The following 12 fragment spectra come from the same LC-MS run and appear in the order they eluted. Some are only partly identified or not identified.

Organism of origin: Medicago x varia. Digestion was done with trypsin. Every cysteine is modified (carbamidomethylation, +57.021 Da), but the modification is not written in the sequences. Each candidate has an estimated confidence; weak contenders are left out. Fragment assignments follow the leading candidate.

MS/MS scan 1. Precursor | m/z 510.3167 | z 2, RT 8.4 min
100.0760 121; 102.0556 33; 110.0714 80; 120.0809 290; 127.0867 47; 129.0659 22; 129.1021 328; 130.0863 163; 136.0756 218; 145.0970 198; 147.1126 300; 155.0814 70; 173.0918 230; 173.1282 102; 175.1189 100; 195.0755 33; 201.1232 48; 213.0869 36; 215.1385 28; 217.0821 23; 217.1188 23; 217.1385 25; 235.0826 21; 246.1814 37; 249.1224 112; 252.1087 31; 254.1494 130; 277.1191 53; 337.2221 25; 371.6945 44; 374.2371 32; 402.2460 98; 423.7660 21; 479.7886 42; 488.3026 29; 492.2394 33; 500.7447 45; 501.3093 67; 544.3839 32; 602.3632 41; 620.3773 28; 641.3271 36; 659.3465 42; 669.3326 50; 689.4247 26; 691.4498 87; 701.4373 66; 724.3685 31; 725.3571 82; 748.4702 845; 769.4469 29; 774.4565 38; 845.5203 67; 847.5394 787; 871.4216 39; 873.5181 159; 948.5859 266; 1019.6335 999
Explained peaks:
- y(1), 147.1126
- y(2), 246.1814
- y(4), 374.2371
- y(5), 544.3839
- y(6), 691.4498
- y(7), 748.4702
- y(8), 847.5394
- y(9), 948.5859
- b(2), 173.0918
- b(8), 774.4565
- b(9), 873.5181
- y(1)-H2O, 129.1021
- y(1)-NH3, 130.0863
- b(2)-H2O, 155.0814
- b(3)-H2O, 254.1494
- a(2), 145.0970
- a(9), 845.5203
- p-H2O²⁺, 501.3093
- internal-AG, 129.0659
- internal-TV-CO, 173.1282
- internal-TV, 201.1232
- immonium F, 120.0809
ID: ATVGFK[Trimethyl]AGVK
ID confidence: 90%
Formula: C48H82N12O12 | Mass error: +1.3 ppm

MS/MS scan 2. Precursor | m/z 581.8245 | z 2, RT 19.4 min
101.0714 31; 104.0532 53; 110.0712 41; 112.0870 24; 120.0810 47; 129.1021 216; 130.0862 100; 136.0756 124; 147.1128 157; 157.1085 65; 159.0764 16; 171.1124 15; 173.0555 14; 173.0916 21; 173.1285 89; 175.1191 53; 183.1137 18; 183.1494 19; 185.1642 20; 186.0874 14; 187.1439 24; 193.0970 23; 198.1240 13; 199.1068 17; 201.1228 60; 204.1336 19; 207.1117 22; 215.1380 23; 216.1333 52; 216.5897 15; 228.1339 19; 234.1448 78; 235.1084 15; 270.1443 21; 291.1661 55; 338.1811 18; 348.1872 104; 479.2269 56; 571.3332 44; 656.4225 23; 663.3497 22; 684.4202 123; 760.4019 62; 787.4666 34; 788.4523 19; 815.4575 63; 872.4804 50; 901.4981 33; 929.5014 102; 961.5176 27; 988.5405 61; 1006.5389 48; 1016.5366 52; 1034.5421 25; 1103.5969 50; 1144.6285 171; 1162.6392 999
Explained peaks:
- y(1), 147.1128
- y(2), 234.1448
- y(3), 291.1661
- y(10), 1034.5421
- b(5), 571.3332
- b(8), 872.4804
- b(9), 929.5014
- b(10), 1016.5366
- y(1)-H2O, 129.1021
- y(1)-NH3, 130.0862
- y(2)-H2O, 216.1333
- a(10), 988.5405
- p, 1162.6392
- internal-GGI, 228.1339
- immonium M, 104.0532
ID: KK[Methyl]WGGGIMGSK
ID confidence: 55%
Not ruled out: KK[Methyl]WGGIGMGSK (confidence 5%); none of these (confidence 40%)

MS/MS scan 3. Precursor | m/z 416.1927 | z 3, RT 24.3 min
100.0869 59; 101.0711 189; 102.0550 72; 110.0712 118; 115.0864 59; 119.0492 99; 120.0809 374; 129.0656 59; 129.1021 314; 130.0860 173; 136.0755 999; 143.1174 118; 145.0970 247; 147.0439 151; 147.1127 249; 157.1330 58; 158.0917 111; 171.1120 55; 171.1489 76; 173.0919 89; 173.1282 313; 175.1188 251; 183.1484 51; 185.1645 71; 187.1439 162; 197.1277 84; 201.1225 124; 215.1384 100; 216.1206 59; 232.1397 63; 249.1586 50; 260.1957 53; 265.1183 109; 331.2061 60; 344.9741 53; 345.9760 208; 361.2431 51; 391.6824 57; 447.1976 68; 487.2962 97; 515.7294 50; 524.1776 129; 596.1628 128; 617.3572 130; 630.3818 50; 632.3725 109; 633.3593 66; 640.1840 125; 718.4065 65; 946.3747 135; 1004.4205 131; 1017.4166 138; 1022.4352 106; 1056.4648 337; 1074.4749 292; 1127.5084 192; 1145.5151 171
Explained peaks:
- y(1), 147.1127
- y(2), 260.1957
- y(3), 361.2431
- y(9), 1074.4749
- y(10), 1145.5151
- b(2), 173.0919
- b(6), 640.1840
- y(1)-H2O, 129.1021
- y(1)-NH3, 130.0860
- y(9)-H2O, 1056.4648
- y(10)-H2O, 1127.5084
- a(2), 145.0970
- immonium F, 120.0809
ID: TAAENDFVTLK + a calcium ion in place of two protons (+37.947 Da) (site open)
ID confidence: 90%
From protein: Keratin, type II cytoskeletal 2 epidermal (KRT2, P35908)

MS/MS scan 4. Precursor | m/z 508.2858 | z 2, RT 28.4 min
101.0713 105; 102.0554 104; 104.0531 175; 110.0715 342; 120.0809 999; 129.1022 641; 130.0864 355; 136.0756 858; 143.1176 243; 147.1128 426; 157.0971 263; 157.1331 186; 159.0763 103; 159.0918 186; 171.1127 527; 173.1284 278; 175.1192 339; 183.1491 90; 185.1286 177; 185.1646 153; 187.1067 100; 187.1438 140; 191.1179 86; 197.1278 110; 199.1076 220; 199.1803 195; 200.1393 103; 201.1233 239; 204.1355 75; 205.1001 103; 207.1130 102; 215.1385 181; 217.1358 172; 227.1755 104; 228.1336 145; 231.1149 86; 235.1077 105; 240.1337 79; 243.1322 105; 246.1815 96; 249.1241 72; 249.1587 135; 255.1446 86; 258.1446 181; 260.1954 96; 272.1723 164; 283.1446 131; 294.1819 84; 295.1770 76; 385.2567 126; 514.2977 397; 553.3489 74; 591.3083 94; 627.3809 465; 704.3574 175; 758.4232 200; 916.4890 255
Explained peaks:
- y(1), 175.1192
- y(2), 272.1723
- y(4), 514.2977
- y(5), 627.3809
- y(6), 758.4232
- y(8), 916.4890
- b(2), 157.0971
- b(3), 258.1446
- y(2)-NH3, 255.1446
- b(3)-H2O, 240.1337
- a(2), 129.1022
- immonium M, 104.0531
ID: VGTMIE[Methyl]VPR
ID confidence: 60%
Not ruled out: none of these (confidence 40%)

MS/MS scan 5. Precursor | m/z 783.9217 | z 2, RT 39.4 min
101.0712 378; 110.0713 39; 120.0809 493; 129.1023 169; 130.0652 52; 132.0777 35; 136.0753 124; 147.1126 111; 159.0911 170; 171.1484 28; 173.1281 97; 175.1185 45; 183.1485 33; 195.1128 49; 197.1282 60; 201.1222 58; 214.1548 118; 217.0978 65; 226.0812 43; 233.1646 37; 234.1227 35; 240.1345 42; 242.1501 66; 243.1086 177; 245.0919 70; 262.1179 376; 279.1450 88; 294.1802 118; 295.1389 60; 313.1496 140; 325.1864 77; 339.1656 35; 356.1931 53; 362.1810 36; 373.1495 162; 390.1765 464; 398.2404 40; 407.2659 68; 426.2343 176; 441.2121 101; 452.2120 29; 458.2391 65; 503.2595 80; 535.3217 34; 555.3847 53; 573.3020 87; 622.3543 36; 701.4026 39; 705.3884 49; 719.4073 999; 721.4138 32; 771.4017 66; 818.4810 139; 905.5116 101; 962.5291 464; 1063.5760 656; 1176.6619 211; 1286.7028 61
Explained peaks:
- y(1), 147.1126
- y(2), 294.1802
- y(3), 407.2659
- y(4), 535.3217
- y(5), 622.3543
- y(6), 719.4073
- y(7), 818.4810
- y(8), 905.5116
- y(9), 962.5291
- y(10), 1063.5760
- y(11), 1176.6619
- b(2), 262.1179
- b(3), 390.1765
- b(4), 503.2595
- y(1)-H2O, 129.1023
- y(6)-H2O, 701.4026
- y(12)-H2O, 1286.7028
- b(2)-NH3, 245.0919
- b(3)-NH3, 373.1495
- a(2), 234.1227
- a(3), 362.1810
- internal-VP, 197.1282
- internal-QL-CO, 214.1548
- internal-QL, 242.1501
- internal-NQ, 243.1086
- internal-PSQ-H2O, 295.1389
- internal-PSQ, 313.1496
- internal-NQL, 356.1931
- internal-PSQL, 426.2343
- internal-PSQLF, 573.3020
- immonium Q, 101.0712
- immonium F, 120.0809
ID: FNQLTGSVPSQLFK as its M+1 isotope
ID confidence: 99%
Formula: C72H112N18O21 | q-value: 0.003

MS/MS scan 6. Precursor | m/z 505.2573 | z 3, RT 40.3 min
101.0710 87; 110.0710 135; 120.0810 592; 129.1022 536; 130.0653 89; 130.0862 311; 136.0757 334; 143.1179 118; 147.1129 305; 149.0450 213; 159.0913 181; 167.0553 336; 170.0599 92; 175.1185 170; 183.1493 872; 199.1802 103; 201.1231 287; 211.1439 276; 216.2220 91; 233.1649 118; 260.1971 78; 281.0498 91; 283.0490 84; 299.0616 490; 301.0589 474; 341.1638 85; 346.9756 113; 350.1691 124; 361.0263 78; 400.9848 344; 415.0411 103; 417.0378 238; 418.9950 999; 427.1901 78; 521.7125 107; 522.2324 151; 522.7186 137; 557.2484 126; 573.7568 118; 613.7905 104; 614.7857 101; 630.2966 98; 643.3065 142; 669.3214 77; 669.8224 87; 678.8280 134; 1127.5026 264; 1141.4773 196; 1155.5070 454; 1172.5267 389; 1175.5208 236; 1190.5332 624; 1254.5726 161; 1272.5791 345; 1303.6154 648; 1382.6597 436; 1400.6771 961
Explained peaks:
- y(1), 147.1129
- y(2), 260.1971
- y(10)²⁺, 522.2324
- y(11), 1190.5332
- y(12), 1303.6154
- y(13), 1400.6771
- b(2), 211.1439
- b(11), 1155.5070
- b(12), 1254.5726
- y(1)-H2O, 129.1022
- y(1)-NH3, 130.0862
- y(11)-H2O, 1172.5267
- y(12)-H2O²⁺, 643.3065
- y(13)-H2O, 1382.6597
- a(2), 183.1493
- a(11), 1127.5026
- immonium Q, 101.0710
- immonium F, 120.0810
ID: LPLFGATDSSQVLK with a calcium ion in place of two protons (+37.947 Da); the site is not settled
ID confidence: 90%

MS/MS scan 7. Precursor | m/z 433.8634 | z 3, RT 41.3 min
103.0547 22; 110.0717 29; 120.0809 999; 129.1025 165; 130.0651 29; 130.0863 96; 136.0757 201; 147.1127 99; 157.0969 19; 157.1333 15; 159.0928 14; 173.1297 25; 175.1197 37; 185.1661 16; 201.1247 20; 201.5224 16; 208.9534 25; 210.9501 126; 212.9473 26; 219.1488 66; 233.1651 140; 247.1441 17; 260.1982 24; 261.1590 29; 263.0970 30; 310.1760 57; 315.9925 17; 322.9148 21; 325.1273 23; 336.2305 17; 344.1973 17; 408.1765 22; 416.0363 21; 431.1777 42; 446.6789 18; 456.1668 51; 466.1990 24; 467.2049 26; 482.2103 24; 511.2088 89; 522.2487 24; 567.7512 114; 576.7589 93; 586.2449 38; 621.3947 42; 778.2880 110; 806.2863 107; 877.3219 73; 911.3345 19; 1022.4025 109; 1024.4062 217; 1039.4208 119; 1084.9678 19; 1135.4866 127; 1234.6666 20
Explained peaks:
- y(1), 147.1127
- y(2), 310.1760
- y(7)²⁺, 446.6789
- y(8), 1039.4208
- y(9)²⁺, 576.7589
- b(2), 261.1590
- b(6), 806.2863
- b(7), 877.3219
- y(1)-H2O, 129.1025
- y(1)-NH3, 130.0863
- y(8)-NH3, 1022.4025
- y(8)-H2O²⁺, 511.2088
- y(9)-NH3, 1135.4866
- y(9)-H2O²⁺, 567.7512
- a(2), 233.1651
- a(6), 778.2880
- immonium F, 120.0809
- immonium Y, 136.0757
ID: FLFCAEAIYK + a calcium ion in place of two protons (+37.947 Da) (site open)
ID confidence: 90%

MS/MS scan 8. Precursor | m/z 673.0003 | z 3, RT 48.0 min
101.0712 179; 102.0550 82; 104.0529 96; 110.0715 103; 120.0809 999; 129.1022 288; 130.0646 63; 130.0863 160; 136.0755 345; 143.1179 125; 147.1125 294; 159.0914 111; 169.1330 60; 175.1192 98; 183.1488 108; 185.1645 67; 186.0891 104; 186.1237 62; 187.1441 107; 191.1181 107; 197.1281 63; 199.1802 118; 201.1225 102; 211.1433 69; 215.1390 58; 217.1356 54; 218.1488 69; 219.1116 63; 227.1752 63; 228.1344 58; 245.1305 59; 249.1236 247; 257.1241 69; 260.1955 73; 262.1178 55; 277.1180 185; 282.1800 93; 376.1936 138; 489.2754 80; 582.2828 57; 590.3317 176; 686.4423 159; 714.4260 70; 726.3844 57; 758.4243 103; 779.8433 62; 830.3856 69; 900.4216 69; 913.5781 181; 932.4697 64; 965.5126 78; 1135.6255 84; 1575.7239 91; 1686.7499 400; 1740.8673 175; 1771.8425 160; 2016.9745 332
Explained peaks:
- y(1), 147.1125
- y(2), 218.1488
- y(10)²⁺, 582.2828
- y(15), 1740.8673
- b(2), 277.1180
- b(14), 1686.7499
- y(1)-H2O, 129.1022
- y(1)-NH3, 130.0863
- y(2)-NH3, 201.1225
- a(2), 249.1236
- p, 2016.9745
- immonium Q, 101.0712
- immonium E, 102.0550
- immonium F, 120.0809
- immonium Y, 136.0755
ID: FETLSYLPPLTEEQLAK with a calcium ion in place of two protons (+37.947 Da); the site is not settled
ID confidence: 40%
Not ruled out: none of these (confidence 60%)

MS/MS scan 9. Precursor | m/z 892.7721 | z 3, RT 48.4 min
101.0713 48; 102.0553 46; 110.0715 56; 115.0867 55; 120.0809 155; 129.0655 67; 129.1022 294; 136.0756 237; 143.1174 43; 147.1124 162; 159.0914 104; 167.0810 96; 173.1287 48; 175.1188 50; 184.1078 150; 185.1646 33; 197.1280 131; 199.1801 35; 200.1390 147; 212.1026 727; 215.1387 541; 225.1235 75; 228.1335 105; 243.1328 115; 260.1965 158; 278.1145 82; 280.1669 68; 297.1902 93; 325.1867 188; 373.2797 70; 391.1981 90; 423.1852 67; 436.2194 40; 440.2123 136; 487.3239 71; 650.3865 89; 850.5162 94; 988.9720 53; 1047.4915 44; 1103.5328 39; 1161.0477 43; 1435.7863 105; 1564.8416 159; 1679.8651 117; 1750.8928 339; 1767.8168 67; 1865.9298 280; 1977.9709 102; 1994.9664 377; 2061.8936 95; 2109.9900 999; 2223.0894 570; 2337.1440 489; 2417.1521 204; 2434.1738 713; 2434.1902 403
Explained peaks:
- y(1), 175.1188
- y(19)²⁺, 1103.5328
- y(20)²⁺, 1161.0477
- y(21), 2434.1738
- b(2), 129.0655
- b(19)²⁺, 988.9720
- b(21), 2223.0894
- y(21)-NH3, 2417.1521
- a(2), 101.0713
- immonium F, 120.0809
- immonium Y, 136.0756
ID: AGIIDDVFAGNFLGRDSDIVFDYR as its M+1 isotope
ID confidence: 30%
Not ruled out: HRLKAESSQLEM[Oxidation]DPEATNEYALK (confidence 5%); none of these (confidence 65%)

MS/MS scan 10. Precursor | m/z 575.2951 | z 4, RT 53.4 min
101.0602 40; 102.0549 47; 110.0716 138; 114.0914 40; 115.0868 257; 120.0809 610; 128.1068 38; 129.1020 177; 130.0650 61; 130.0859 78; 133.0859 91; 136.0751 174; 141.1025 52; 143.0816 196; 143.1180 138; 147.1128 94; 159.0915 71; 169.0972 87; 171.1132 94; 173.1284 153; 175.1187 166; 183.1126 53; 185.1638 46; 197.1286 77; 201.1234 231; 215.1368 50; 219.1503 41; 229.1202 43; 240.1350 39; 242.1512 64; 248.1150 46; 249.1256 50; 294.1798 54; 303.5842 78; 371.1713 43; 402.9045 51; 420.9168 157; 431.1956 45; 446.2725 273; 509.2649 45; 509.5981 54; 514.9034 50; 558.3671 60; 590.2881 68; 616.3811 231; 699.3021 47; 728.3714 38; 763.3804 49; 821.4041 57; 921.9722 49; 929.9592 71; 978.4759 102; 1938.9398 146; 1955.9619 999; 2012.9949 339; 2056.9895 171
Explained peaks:
- y(1), 175.1187
- y(4), 446.2725
- y(6), 616.3811
- y(18)²⁺, 929.9592
- y(19), 1955.9619
- y(19)²⁺, 978.4759
- b(2), 143.0816
- b(3), 242.1512
- y(19)-NH3, 1938.9398
- a(2), 115.0868
- internal-PA-CO, 141.1025
- internal-AV-CO, 143.1180
- internal-PA, 169.0972
- internal-AV, 171.1132
- internal-VT-CO, 173.1284
- internal-VT-H2O, 183.1126
- internal-VT, 201.1234
- immonium F, 120.0809
ID: AAVTPAFDAQFAGLNGLGISLAR and a calcium ion in place of two protons (+37.947 Da), position not fixed by the fragments
ID confidence: 40%
Not ruled out: none of these (confidence 60%)

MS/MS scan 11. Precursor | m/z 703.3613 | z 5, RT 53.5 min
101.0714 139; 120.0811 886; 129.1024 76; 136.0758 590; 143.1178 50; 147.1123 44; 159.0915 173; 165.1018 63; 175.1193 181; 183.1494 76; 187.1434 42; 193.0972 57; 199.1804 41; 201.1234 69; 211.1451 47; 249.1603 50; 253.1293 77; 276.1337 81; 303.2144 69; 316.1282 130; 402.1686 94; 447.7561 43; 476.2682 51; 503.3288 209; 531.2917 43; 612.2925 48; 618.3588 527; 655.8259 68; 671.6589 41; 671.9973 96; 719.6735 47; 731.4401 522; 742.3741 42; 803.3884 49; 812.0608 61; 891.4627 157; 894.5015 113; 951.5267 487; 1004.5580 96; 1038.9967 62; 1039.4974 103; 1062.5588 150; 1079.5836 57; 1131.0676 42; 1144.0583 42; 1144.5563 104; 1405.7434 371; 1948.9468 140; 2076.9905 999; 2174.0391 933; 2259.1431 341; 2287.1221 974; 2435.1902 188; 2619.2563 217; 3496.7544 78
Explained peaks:
- y(1), 175.1193
- y(2), 303.2144
- y(4), 503.3288
- y(5), 618.3588
- y(6), 731.4401
- y(7), 894.5015
- y(7)²⁺, 447.7561
- y(8), 951.5267
- y(8)²⁺, 476.2682
- y(9), 1079.5836
- b(2), 316.1282
- b(17), 2076.9905
- b(17)²⁺, 1038.9967
- b(18), 2174.0391
- b(19), 2287.1221
- b(19)²⁺, 1144.0583
- b(22), 2619.2563
- y(9)-NH3, 1062.5588
- y(9)-H2O²⁺, 531.2917
- a(19), 2259.1431
- internal-PI-CO, 183.1494
- internal-SL, 201.1234
- internal-PI, 211.1451
- internal-FQ, 276.1337
- immonium Q, 101.0714
- immonium F, 120.0811
- immonium Y, 136.0758
- immonium W, 159.0915
- b(17)²⁺+i, 1039.4974
- b(19)²⁺+i, 1144.5563
ID: WELLQQM[Oxidation]NVGTRPINLEPIFQGYIDSLKR and a potassium ion in place of a proton (+37.956 Da), position not fixed by the fragments
ID confidence: 40%
Not ruled out: none of these (confidence 60%)

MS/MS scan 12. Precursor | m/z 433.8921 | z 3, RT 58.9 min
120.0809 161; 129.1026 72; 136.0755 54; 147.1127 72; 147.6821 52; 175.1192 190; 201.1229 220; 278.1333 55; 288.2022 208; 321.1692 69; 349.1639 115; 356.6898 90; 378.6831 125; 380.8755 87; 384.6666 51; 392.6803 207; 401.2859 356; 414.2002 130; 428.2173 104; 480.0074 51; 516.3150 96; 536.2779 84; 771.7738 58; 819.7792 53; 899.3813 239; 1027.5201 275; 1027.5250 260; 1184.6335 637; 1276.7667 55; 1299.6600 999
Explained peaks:
- y(1), 175.1192
- y(2), 288.2022
- y(3), 401.2859
- y(9)²⁺, 536.2779
- y(10), 1184.6335
- b(8), 899.3813
- a(2), 201.1229
- p-NH3³⁺, 428.2173
- p, 1299.6600
- immonium F, 120.0809
ID: DITLGFVDLLR and a calcium ion in place of two protons (+37.947 Da), position not fixed by the fragments
ID confidence: 90%